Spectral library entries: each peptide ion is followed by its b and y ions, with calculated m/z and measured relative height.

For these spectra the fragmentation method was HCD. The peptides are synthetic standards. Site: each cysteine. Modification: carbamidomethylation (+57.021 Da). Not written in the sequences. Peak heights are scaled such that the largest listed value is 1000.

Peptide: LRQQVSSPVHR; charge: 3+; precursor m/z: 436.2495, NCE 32
799.442 110 (b7)
781.432 100 (y7)
712.410 90 (b6)
682.363 680 (y6)
625.378 170 (b5)
595.331 490 (y5)
526.310 860 (b4)
508.299 1000 (y4)
411.246 240 (y3)
398.251 130 (b3)
356.709 80 (b6^2)
341.685 20 (y6^2)
313.193 50 (b5^2)
312.178 270 (y2)
298.169 100 (y5^2)
270.192 90 (b2)
263.658 180 (b4^2)
254.653 480 (y4^2)
199.629 20 (b3^2)
175.119 320 (y1)
156.593 20 (y2^2)

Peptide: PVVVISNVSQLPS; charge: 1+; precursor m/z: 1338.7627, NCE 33
1136.667 30 (b11)
1023.583 50 (b10)
895.525 50 (b9)
808.493 310 (b8)
709.424 180 (b7)
595.381 150 (b6)
508.349 380 (b5)
395.265 1000 (b4)
296.197 850 (b3)
203.103 40 (y2)
197.128 320 (b2)

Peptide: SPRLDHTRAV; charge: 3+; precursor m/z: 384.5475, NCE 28
811.442 20 (y7)
706.363 30 (b6)
698.358 40 (y6)
583.331 240 (y5)
569.304 740 (b5)
532.802 690 (y9^2)
517.778 70 (b9^2)
484.275 160 (y8^2)
454.277 40 (b4)
446.272 1000 (y4)
404.209 20 (b7^2)
353.685 190 (b6^2)
349.683 30 (y6^2)
345.224 170 (y3)
341.193 80 (b3)
292.169 290 (y5^2)
285.156 100 (b5^2)
189.123 20 (y2)
185.092 20 (b2)
118.086 40 (y1)

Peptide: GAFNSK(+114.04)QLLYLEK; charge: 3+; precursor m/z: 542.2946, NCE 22
960.490 170 (b8)
906.529 260 (y7)
847.406 210 (b7)
778.471 510 (y6)
748.909 1000 (y11^2)
739.886 80 (b12^2)
719.347 100 (b6)
675.375 480 (y10^2)
665.387 670 (y5)
618.353 210 (y9^2)
574.837 70 (y8^2)
552.303 660 (y4)
537.291 100 (b9^2)
480.749 180 (b8^2)
453.768 80 (y7^2)
424.206 190 (b7^2)
390.177 50 (b4)
389.739 60 (y6^2)
389.239 140 (y3)
360.177 130 (b6^2)
333.197 50 (y5^2)
276.134 60 (b3)
147.113 100 (y1)
129.066 190 (b2)

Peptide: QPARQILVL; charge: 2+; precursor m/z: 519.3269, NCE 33
909.588 150 (y8)
906.552 200 (b8)
812.535 350 (y7)
807.484 650 (b7)
694.399 250 (b6)
581.315 100 (b5)
453.780 550 (b8^2)
453.257 100 (b4)
404.245 100 (b7^2)
347.703 100 (b6^2)
231.170 850 (y2)
132.102 1000 (y1)